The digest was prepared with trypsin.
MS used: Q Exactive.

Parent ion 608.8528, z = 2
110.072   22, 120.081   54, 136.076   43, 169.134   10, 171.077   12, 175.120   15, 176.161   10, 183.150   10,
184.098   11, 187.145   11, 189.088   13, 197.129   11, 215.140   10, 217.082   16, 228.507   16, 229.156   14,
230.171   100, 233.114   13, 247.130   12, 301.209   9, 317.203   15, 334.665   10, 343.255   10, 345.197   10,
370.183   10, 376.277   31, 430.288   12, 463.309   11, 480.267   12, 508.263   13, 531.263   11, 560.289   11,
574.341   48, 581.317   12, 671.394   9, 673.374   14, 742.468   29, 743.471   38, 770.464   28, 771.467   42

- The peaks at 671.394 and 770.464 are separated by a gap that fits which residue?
  With a residue mass of 99.068, valine (V) matches the gap of 99.070.

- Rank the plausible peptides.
  (+229.16)-SISGPVITDV, 0.99

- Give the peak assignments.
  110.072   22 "none", 120.081   54 "none", 136.076   43 "none", 169.134   10 "none", 171.077   12 "none", 175.120   15 "none", 176.161   10 "none", 183.150   10 "none",
184.098   11 "none", 187.145   11 "none", 189.088   13 "none", 197.129   11 "none", 215.140   10 "none", 217.082   16 "none", 228.507   16 "none", 229.156   14 "none",
230.171   100 "whole tag", 233.114   13 "y2", 247.130   12 "none", 301.209   9 "none", 317.203   15 "b1", 334.665   10 "none", 343.255   10 "none", 345.197   10 "none",
370.183   10 "none", 376.277   31 "none", 430.288   12 "b2", 463.309   11 "none", 480.267   12 "none", 508.263   13 "none", 531.263   11 "none", 560.289   11 "none",
574.341   48 "b4", 581.317   12 "none", 671.394   9 "b5", 673.374   14 "none", 742.468   29 "a6", 743.471   38 "none", 770.464   28 "b6", 771.467   42 "none"

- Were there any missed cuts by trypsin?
  None present.

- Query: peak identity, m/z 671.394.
  Peak at m/z 671.394, assigned b5: the first 5 residues (SISGP), charge 1+.